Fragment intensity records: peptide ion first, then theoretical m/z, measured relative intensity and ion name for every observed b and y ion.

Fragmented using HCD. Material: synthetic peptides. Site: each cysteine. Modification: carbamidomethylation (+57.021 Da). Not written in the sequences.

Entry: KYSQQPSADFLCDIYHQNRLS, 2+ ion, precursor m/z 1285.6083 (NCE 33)
292.166 16 b2
375.235 9 y3
379.198 10 b3
489.278 39 y4
507.256 20 b4
617.337 78 y5
635.315 62 b5
732.367 6 b6
754.395 95 y6
783.380 7 y12++
819.400 12 b7
890.437 14 b8
917.459 90 y7
968.455 53 y16++
1005.464 39 b9
1030.543 100 y8
1096.513 5 y18++
1140.029 36 y19++
1145.570 24 y9
1152.532 7 b10
1176.545 10 b19++
1221.561 8 y20++
1233.087 8 b20++
1305.600 27 y10
1418.685 15 y11
1565.753 15 y12

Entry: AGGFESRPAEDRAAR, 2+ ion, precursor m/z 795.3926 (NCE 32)
175.119 21 y1
317.193 36 y3
473.294 71 y4
564.797 36 y10++
588.321 14 y5
637.300 14 b12++
705.331 36 b7
708.337 100 b14++
885.454 14 y8
1002.464 36 b10
1117.491 93 b11

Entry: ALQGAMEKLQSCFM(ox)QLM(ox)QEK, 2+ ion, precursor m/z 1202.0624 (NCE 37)
147.113 33 y1
185.128 50 b2
276.155 40 y2
313.187 84 b3
370.208 73 b4
404.214 57 y3
441.246 100 b5
551.249 96 y4
572.286 37 b6
664.333 60 y5
701.329 56 b7
792.392 21 y6
870.399 16 b15++
942.508 79 b9
1070.566 53 b10
1157.598 24 b11
1317.629 23 b12

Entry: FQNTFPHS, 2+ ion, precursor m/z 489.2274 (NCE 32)
243.109 25 y2
276.134 29 b2
340.162 100 y3
390.177 3 b3
415.693 2 y7++
487.230 12 y4
491.225 1 b4
588.278 10 y5
702.321 38 y6
830.379 4 y7

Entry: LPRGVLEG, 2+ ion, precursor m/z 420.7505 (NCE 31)
205.082 7 y2
262.171 5 b5++
318.166 1 y3
364.208 3 y7++
367.245 4 b3
424.267 6 b4
523.335 100 b5
630.357 4 y6
636.419 92 b6
727.410 34 y7
765.462 8 b7